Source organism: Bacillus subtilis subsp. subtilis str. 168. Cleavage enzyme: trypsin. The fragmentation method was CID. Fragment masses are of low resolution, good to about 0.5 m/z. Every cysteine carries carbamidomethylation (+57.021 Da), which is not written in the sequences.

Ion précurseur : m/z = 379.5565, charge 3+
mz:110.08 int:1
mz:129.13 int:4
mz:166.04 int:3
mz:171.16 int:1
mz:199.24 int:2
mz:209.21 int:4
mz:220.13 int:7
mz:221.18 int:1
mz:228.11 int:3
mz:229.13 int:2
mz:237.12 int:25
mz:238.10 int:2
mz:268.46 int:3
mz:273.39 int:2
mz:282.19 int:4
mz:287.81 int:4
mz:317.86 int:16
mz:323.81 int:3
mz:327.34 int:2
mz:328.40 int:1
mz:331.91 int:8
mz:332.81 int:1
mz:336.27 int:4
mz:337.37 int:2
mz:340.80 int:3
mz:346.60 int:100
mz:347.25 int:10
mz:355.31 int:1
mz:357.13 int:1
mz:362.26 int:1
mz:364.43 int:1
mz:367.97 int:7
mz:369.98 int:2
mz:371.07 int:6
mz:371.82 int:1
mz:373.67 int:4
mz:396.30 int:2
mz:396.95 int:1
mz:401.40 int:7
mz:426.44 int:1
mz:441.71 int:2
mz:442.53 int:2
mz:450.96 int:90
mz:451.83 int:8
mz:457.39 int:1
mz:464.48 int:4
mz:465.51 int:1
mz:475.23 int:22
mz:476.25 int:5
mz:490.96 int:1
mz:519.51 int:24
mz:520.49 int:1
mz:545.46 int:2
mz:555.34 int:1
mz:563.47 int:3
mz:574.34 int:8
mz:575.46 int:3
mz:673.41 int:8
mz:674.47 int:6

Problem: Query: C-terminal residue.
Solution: It is arginine (R).

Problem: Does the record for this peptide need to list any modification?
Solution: No, none.

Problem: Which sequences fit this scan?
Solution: VHVKVVEGNR 99%

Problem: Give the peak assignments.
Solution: 475.23 = y4 | 574.34 = y5 | 287.81 = y5 2+ | 673.41 = y6 | 401.40 = y7 2+ | 450.96 = y8 2+ | 519.51 = y9 2+ | 346.60 = y9 3+ | 237.12 = b2 | 336.27 = b3 | 464.48 = b4 | 563.47 = b5 | 282.19 = b5 2+ | 331.91 = b6 2+ | 209.21 = a2 | 465.51 = b4 13C | 476.25 = y4 13C | 575.46 = y5 13C

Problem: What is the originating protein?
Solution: Large ribosomal subunit protein bL19 (rplS, O31742), residues 28 to 37.

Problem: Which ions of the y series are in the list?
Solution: y4, y5, y6, y7, y8 and y9.

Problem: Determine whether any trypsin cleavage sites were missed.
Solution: Cleavage did not occur after K4; the total is 1.